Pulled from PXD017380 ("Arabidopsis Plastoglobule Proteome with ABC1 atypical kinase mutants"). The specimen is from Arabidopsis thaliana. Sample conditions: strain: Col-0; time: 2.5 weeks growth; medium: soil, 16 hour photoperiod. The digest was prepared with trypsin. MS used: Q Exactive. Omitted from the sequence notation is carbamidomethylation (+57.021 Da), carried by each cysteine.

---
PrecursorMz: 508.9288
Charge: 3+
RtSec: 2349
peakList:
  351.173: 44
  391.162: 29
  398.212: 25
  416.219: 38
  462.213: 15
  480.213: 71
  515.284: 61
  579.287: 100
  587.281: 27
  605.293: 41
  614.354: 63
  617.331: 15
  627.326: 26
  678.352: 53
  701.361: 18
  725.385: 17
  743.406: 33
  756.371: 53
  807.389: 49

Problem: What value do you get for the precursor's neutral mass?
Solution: 1523.765 Da, obtained as 3 × (m/z − 1.00728).

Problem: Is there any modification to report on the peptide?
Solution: Yes, as follows: oxidation on M12.

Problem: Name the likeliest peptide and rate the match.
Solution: TLFNELEVVEGM[Oxidation]K (confident)

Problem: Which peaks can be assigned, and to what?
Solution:
y_3	351.17
y_4	480.21
y_5	579.29
y_6	678.35
y_7	807.39
b_5	605.29
y_5-CH4SO	515.28
y_6-CH4SO	614.35
b_5-H2O	587.28
b_6-NH3	701.36
FNE internal	391.16

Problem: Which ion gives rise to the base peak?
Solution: m/z 579.287 is identified as y_5, representing the last 5 residues (VEGMK), charge 1+.

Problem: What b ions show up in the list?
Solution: b5.

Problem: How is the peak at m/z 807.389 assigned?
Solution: The signal at m/z 807.389 corresponds to y_7, namely the last 7 residues (EVVEGMK), charge 1+.